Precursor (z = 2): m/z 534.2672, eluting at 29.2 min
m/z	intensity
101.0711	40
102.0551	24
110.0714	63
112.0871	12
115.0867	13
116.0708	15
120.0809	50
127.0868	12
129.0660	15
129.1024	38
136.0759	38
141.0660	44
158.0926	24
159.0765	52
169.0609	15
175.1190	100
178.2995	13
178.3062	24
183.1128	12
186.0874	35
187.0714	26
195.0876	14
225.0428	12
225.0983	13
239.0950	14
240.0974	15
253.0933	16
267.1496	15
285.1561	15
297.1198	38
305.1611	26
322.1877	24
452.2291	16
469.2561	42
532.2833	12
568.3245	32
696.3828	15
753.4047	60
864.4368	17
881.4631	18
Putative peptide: GEQGQVFFR, probability 99%
Elemental formula: C48H70N14O14 | Monoisotopic mass: 1066.5196 Da | Matched intensity: 63% | Bonds covered: 7 of 8 | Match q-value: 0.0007 | Protein match: Fascin-like domain-containing protein (O3P69_000769, A0AAW0USL0) | Residues: 558-566 | Protein's organism: Scylla paramamosain | Observed mass: 1066.520 Da | Stretches of unproven order: G1-E2
Peaks accounted for: 175.1190 [y1]; 322.1877 [y2]; 469.2561 [y3]; 568.3245 [y4]; 696.3828 [y5]; 753.4047 [y6]; 881.4631 [y7]; 187.0714 [b2]; 158.0926 [y1-NH3]; 305.1611 [y2-NH3]; 452.2291 [y3-NH3]; 864.4368 [y7-NH3]; 169.0609 [b2-H2O]; 297.1198 [b3-H2O]; 159.0765 [a2]; 186.0874 [internal-QG]; 285.1561 [internal-GQV]; 101.0711 [immonium Q]; 102.0551 [immonium E]; 112.0871 [immonium R-NH3]; 120.0809 [immonium F]

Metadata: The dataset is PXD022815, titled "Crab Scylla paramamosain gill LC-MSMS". Organism: Scylla paramamosain. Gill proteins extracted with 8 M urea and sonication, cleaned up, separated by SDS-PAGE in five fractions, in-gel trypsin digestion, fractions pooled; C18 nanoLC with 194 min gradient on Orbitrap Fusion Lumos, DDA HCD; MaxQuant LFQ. Protein cleavage by trypsin. Mass spectrometer: Orbitrap Fusion Lumos. Fragmentation method: HCD.